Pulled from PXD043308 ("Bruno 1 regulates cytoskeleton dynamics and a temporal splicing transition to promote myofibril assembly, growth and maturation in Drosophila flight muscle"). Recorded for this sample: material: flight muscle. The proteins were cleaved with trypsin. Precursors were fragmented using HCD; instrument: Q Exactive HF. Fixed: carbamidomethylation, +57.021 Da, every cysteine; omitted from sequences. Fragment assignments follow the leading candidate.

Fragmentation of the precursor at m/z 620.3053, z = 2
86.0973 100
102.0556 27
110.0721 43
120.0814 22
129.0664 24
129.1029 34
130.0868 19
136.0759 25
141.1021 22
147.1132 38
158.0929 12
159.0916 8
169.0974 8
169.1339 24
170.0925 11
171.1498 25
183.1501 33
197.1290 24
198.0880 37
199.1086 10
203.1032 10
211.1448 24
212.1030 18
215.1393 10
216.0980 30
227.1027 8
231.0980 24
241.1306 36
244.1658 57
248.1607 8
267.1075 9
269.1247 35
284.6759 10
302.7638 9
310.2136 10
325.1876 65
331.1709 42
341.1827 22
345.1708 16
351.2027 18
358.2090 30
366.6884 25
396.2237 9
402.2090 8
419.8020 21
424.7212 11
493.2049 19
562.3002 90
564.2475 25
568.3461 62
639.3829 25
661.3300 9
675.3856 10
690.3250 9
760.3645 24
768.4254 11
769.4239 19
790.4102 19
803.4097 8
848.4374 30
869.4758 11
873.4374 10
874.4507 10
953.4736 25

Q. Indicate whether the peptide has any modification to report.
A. The answer is no.

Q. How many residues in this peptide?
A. Residue count: 12.

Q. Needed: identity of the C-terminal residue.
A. K (lysine).

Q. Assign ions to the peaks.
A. [(147.11, "y1"), (351.20, "y3"), (562.30, "y5"), (675.39, "y6"), (790.41, "y7"), (953.47, "y8"), (216.10, "b3"), (129.10, "y1-H2O"), (130.09, "y1-NH3"), (198.09, "b3-H2O"), (269.12, "b4-H2O"), (325.19, "internal-IPN"), (86.10, "imm L/I"), (120.08, "imm F"), (136.08, "imm Y")]

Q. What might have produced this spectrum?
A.
1. GGTAYDIPNFGK 99%

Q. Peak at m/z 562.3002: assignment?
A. m/z 562.3002: y5, the last 5 residues (PNFGK), charge 1+.